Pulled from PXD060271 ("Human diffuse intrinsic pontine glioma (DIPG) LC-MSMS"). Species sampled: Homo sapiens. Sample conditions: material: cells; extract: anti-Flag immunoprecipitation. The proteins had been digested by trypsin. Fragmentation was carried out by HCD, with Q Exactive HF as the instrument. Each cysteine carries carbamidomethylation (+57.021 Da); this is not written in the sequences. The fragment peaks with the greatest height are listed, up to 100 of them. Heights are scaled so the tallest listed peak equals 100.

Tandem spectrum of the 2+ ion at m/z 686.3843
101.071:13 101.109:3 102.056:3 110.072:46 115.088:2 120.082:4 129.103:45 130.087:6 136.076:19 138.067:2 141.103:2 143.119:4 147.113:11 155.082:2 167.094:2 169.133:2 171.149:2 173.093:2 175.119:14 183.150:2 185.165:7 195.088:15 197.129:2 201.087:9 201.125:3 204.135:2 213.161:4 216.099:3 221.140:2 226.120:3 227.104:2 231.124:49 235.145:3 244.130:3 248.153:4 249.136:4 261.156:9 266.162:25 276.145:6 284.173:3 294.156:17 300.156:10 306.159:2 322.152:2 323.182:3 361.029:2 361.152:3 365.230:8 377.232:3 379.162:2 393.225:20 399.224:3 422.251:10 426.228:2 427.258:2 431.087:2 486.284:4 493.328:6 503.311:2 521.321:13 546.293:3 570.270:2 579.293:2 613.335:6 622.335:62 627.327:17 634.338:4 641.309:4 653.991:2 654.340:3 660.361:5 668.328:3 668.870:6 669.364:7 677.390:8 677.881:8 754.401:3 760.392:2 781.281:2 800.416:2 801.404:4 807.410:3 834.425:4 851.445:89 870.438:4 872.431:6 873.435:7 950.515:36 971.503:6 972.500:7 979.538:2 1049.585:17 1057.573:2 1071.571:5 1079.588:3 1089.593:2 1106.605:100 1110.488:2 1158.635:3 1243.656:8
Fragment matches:
175.119 y1
306.159 y2
570.270 y4
641.309 y5
754.401 y6
851.445 y7
426.228 y7²⁺
950.515 y8
1049.585 y9
1106.605 y10
1243.656 y11
622.335 y11²⁺
266.162 b2
323.182 b3
422.251 b4
521.321 b5
834.425 y7-NH3
613.335 y11-H2O²⁺
248.153 b2-H2O
249.136 b2-NH3
503.311 b5-H2O
101.109 a1
493.328 a5
155.082 internal AT-H2O
167.094 internal HG-CO
169.133 internal VP-CO
173.093 internal AT
195.088 internal HG
197.129 internal VP
294.156 internal HGV
393.225 internal HGVV
546.293 internal PLATY
110.072 H immonium
136.076 Y immonium
Candidates, best first:
#1 KHGVVPLATYMR (prob. 0.99)
Chemical formula: C62H102N18O15S
Intensity explained: 59%
Organism: Homo sapiens
Residues whose order the peaks leave open: T9-Y10